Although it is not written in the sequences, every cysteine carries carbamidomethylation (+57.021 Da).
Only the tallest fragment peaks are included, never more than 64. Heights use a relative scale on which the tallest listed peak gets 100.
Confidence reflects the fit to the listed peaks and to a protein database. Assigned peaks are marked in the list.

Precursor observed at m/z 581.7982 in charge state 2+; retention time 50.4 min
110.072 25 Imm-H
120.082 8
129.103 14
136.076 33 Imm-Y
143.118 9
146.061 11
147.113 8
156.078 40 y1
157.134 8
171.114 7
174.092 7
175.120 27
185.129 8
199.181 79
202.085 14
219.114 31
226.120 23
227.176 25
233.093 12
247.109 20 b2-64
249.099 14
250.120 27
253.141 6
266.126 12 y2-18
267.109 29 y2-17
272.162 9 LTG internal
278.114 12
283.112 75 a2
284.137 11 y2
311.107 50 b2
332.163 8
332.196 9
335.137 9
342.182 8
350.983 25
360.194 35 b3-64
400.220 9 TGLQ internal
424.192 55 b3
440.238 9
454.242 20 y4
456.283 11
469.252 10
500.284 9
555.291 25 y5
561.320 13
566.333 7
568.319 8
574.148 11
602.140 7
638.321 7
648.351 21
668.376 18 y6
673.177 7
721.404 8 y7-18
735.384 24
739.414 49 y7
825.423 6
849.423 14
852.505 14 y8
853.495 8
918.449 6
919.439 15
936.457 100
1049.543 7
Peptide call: M[Oxidation]YIALTGLQH, probability 90%
Modifications: oxidation on M1
Formula: C52H83N13O15S
Calculated monoisotopic mass: 1161.5852 Da
Error: -2.9 ppm
Intensity explained: 43%
Bond coverage: 7 of 9
Protein: Complex I assembly factor ACAD9, mitochondrial (ACAD9, Q9H845)
Organism: Homo sapiens
Precursor neutral mass: 1161.582 Da
Order not shown by the fragments: M1-Y2, G7-L8

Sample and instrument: Organism: Homo sapiens. Fragmented by HCD.